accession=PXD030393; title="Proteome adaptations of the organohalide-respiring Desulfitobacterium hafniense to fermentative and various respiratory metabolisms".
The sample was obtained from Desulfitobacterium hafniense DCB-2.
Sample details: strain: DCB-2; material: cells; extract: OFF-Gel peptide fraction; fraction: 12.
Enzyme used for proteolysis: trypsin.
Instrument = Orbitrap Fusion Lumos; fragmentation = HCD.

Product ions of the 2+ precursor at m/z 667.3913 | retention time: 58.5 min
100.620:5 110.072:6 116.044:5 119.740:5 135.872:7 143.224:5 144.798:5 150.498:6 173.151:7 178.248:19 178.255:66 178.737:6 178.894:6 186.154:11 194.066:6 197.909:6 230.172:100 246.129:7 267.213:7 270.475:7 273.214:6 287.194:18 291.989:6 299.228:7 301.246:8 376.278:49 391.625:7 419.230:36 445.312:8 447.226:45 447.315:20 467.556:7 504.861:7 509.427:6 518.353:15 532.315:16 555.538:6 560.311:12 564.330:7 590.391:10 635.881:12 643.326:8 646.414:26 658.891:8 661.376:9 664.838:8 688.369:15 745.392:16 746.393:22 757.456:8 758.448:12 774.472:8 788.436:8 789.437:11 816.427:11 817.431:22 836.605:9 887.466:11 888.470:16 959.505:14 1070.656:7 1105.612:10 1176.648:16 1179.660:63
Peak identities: cleaved tag 230.172 | b1 287.194 | y1 376.278 | a2 419.230 | b2 447.226 | y2 447.315 | y3 518.353 | a3 532.315 | b3 560.311 | y5 646.414 | b4 688.369 | b5 745.392 | y6 774.472 | a6 788.436 | b6 816.427 | b7 887.466
Sequence: (+229.16)-GC(+57.02)IQGAAAK(+229.16) (99%)
Modifications: a TMT 6/10/11-plex tag on the N-terminus, carbamidomethylation on C2 and a TMT 6/10/11-plex tag on K9 | Theoretical neutral mass: 1332.7590 Da | Error: +6.8 ppm | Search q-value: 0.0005 | Taxon: Desulfitobacterium hafniense | Neutral mass: 1332.768 Da | Order not shown by the fragments: none